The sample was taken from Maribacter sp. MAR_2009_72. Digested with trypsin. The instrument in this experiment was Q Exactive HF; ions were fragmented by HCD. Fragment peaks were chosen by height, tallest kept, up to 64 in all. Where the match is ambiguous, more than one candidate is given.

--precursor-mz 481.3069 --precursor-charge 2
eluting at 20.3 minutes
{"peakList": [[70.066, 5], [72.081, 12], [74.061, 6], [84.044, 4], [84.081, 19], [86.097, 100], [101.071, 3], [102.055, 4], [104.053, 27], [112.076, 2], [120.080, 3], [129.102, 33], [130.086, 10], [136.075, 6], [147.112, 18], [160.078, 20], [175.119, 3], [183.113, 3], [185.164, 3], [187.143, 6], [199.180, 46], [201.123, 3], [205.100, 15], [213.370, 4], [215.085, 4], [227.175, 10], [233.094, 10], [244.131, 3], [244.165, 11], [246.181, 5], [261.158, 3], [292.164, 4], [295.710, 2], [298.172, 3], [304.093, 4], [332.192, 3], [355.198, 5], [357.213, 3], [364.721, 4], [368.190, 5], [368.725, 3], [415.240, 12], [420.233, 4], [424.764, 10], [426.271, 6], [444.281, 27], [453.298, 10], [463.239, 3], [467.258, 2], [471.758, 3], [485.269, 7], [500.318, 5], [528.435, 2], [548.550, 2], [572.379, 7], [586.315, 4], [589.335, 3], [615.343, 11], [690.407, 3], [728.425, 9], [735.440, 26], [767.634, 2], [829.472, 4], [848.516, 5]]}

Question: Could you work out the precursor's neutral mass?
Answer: By the relation M = (m/z − 1.00728) × 2, M is 960.599 Da.

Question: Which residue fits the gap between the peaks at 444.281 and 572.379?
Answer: The peaks are 128.098 apart, matching lysine (K) with residue mass 128.095.

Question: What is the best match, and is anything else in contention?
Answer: IIYKPTVK
Conf.: confident

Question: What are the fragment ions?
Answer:
| m/z | ion |
|---|---|
| 147.112 | y1 |
| 246.181 | y2 |
| 444.281 | y4 |
| 572.379 | y5 |
| 735.440 | y6 |
| 848.516 | y7 |
| 424.764 | y7^2+ |
| 227.175 | b2 |
| 129.102 | y1-18 |
| 130.086 | y1-17 |
| 426.271 | y4-18 |
| 500.318 | b4-18 |
| 199.180 | a2 |
| 183.113 | internal TV-18 |
| 201.123 | internal TV |
| 292.164 | internal YK |
| 70.066 | immonium P |
| 72.081 | immonium V |
| 74.061 | immonium T |
| 84.081 | immonium K-17 |
| 86.097 | immonium L/I |
| 136.075 | immonium Y |